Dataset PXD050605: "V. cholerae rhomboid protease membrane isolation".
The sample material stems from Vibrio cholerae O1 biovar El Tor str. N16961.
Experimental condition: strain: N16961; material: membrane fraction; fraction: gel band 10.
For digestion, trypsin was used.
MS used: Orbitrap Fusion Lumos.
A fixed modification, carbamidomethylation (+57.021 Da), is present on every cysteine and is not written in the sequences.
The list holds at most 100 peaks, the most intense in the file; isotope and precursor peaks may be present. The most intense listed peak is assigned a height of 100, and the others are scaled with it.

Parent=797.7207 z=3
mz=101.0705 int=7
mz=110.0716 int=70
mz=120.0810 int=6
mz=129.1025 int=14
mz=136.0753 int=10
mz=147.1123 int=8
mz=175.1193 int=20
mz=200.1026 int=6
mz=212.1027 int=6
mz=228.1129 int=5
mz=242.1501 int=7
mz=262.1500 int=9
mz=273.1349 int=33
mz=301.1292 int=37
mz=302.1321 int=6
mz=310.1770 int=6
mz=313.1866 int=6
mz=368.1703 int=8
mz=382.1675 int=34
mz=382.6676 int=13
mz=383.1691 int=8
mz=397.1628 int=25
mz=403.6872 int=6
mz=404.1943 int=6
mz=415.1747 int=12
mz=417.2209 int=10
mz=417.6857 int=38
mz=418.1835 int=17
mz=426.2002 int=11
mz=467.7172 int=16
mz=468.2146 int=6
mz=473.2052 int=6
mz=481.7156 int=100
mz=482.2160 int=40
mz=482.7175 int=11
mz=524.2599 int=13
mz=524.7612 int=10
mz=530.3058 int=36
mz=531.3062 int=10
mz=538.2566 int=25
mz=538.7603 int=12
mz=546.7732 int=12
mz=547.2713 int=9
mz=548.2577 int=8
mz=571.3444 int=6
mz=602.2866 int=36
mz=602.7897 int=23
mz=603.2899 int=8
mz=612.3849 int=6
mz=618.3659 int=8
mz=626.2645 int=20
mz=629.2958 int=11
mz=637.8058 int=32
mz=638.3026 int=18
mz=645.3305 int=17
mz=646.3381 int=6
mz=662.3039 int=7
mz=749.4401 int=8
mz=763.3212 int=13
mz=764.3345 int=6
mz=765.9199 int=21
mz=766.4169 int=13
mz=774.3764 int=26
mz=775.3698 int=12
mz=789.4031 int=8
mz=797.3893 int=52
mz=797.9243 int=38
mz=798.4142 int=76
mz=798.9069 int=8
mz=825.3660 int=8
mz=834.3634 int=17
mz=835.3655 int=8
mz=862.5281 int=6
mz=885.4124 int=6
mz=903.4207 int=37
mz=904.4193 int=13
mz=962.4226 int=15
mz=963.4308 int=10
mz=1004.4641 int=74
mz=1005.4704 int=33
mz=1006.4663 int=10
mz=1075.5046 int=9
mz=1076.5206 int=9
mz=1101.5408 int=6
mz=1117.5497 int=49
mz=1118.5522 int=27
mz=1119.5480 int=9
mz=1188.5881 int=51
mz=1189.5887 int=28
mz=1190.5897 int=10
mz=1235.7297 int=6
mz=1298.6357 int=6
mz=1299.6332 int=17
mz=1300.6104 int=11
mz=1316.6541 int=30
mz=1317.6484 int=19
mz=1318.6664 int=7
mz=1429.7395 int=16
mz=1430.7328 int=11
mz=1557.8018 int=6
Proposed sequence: HYNPNHAQIQALTEEDIQNR 99%
Elemental formula: C101H155N33O35 | Calculated mass: 2390.1363 Da | Explained intensity: 74% | Bond coverage: 16 of 19 | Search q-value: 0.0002 | Taxon: Vibrio cholerae | Precursor neutral mass: 2390.140 Da
Peak identities: 481.72 (b(8)^2+) | 1004.46 (y(8)) | 110.07 (H immonium) | 1188.59 (y(10)) | 1117.55 (y(9)) | 482.22 (b(8)^2+ isotope) | 417.69 (b(7)^2+) | 301.13 (b(2)) | 903.42 (y(7)) | 530.31 (y(4)) | 602.29 (b(10)^2+) | 382.17 (b(6)^2+) | 1005.47 (y(8) isotope) | 273.13 (a(2)) | 637.81 (b(11)^2+) | 1316.65 (y(11)) | 1189.59 (y(10) isotope) | 1118.55 (y(9) isotope) | 774.38 (y(6)) | 397.16 (b(3)-H2O) | 538.26 (b(9)^2+) | 602.79 (b(10)^2+ isotope) | 626.26 (b(5)) | 175.12 (y(1)) | 1317.65 (y(11) isotope) | 638.30 (b(11)^2+ isotope) | 418.18 (b(7)^2+ isotope) | 1299.63 (y(11)-NH3) | 645.33 (y(5)) | 834.36 (b(7)) | 1429.74 (y(12)) | 962.42 (b(8)) | 763.32 (b(6)) | 382.67 (b(6)^2+ isotope) | 904.42 (y(7) isotope) | 415.17 (b(3)) | 538.76 (b(9)^2+ isotope) | 1430.73 (y(12) isotope) | 629.30 (b(11)-NH3^2+) | 482.72 (b(8)^2+ 2nd isotope) | 417.22 (y(3)) | 531.31 (y(4) isotope) | 1190.59 (y(10) 2nd isotope) | 136.08 (Y immonium) | 963.43 (b(8) isotope) | 1006.47 (y(8) 2nd isotope) | 1075.50 (b(9)) | 1119.55 (y(9) 2nd isotope) | 835.37 (b(7) isotope) | 548.26 (internal PNHAQ) | 603.29 (b(10)^2+ 2nd isotope) | 383.17 (b(6)^2+ 2nd isotope) | 101.07 (Q immonium) | 242.15 (internal QI) | 1557.80 (y(13)) | 302.13 (b(2) isotope) | 212.10 (internal NP) | 313.19 (internal AQI) | 473.21 (b(8)-NH3^2+) | 1298.64 (y(11)-H2O) | 885.41 (y(7)-H2O) | 646.34 (y(5) isotope) | 200.10 (internal AQ)